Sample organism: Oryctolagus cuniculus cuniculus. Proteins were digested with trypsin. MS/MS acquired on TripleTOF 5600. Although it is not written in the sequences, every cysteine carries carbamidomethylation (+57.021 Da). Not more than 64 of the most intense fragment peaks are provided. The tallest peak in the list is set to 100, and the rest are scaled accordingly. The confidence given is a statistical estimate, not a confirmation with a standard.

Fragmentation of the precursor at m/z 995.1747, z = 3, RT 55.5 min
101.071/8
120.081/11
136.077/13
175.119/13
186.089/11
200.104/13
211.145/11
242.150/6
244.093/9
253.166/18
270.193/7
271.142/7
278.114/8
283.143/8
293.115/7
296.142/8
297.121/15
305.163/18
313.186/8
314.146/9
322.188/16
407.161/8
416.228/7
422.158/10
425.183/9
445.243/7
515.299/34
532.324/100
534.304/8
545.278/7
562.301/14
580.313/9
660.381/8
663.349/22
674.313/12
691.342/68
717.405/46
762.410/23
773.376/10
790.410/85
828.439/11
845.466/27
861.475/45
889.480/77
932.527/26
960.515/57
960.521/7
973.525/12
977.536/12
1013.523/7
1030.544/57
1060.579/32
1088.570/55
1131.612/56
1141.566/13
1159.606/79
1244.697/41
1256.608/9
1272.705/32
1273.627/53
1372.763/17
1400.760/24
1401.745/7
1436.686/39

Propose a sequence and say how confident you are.
LRYEEVVAQALQFYNEGQQGQPLFR, probability 0.99

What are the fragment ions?
101.071 Imm-Q, 120.081 Imm-F, 136.077 Imm-Y, 175.119 y1, 186.089 int(GQ), 200.104 int(AQ), 211.145 int(PL), 242.150 int(LQ), 244.093 int(NE), 253.166 b2-17, 270.193 b2, 271.142 int(AQA), 278.114 int(YN), 293.115 int(YE), 305.163 y2-17, 313.186 int(QAL), 314.146 int(GQQ), 322.188 y2, 416.228 b3-17, 422.158 int(YEE), 425.183 int(FYN), 445.243 b7^2+, 515.299 y4-17, 532.324 y4, 534.304 a4, 545.278 b4-17, 562.301 b4, 580.313 b10^2+, 660.381 y5, 663.349 a5, 674.313 b5-17, 691.342 b5, 717.405 y6, 762.410 a6, 773.376 b6-17, 790.410 b6, 828.439 y7-17, 845.466 y7, 889.480 b7, 932.527 a8, 960.515 b8, 973.525 y8, 1013.523 y9-17, 1030.544 y9, 1060.579 a9, 1088.570 b9, 1131.612 a10, 1141.566 y10-18, 1159.606 b10, 1244.697 a11, 1256.608 y11-17, 1272.705 b11, 1273.627 y11, 1372.763 a12, 1400.760 b12, 1436.686 y12

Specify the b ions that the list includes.
b2, b4, b5, b6, b7, b8, b9, b10, b11 and b12.

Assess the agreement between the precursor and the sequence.
m/z (calc) = 995.1735; error = +1.2 ppm.

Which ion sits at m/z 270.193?
At m/z 270.193 the ion is b2, which denotes the first 2 residues (LR), charge 1+.

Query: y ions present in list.
y1, y2, y4, y5, y6, y7, y8, y9, y11 and y12.